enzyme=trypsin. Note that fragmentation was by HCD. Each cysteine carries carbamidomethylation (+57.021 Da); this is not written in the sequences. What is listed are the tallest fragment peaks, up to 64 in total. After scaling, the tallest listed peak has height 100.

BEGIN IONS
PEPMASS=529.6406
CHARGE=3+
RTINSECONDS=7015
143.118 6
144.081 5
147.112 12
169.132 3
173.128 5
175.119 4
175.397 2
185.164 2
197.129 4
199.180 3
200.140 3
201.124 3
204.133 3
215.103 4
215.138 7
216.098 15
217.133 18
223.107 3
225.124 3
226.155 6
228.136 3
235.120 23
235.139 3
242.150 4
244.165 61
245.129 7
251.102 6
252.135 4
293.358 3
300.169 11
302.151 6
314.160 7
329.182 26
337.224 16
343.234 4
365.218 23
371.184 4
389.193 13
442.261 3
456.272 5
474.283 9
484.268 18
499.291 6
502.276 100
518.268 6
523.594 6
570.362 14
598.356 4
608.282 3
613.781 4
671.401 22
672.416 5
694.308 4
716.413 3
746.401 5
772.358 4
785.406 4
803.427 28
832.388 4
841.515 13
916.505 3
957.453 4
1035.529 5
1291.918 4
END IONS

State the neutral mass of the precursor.
In daltons, 1585.900, from (m/z − 1.00728) × 3.

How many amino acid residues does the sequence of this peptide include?
Residue count: 15.

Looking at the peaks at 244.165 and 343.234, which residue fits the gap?
For a gap of 99.069, the match is valine (V), with residue mass 99.068.

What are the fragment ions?
147.112 is y1 +K | 244.165 is y2 +P | 343.234 is y3 +V | 570.362 is y5 +NL | 671.401 is y6 +T | 841.515 is y8 +GI | 235.120 is b2 +HP | 389.193 is b4 +PG | 502.276 is b5 +I | 300.169 is b6^2 +P | 746.401 is b7 +F | 803.427 is b8 +G | 916.505 is b9 +I | 226.155 is y2-18 | 716.413 is y14-18^2 | 314.160 is b3-18 | 371.184 is b4-18 | 484.268 is b5-18 | 785.406 is b8-18 | 474.283 is a5 | 169.132 is internal VP-28 | 197.129 is internal VP | 200.140 is internal NL-28 | 215.138 is internal IT | 216.098 is internal TN | 217.133 is internal PF-28 | 228.136 is internal NL | 245.129 is internal PF | 252.135 is internal PPG | 302.151 is internal PFG | 329.182 is internal ITN | 365.218 is internal PPGI

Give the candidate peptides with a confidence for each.
HPPGIPFGITNLVPK - secure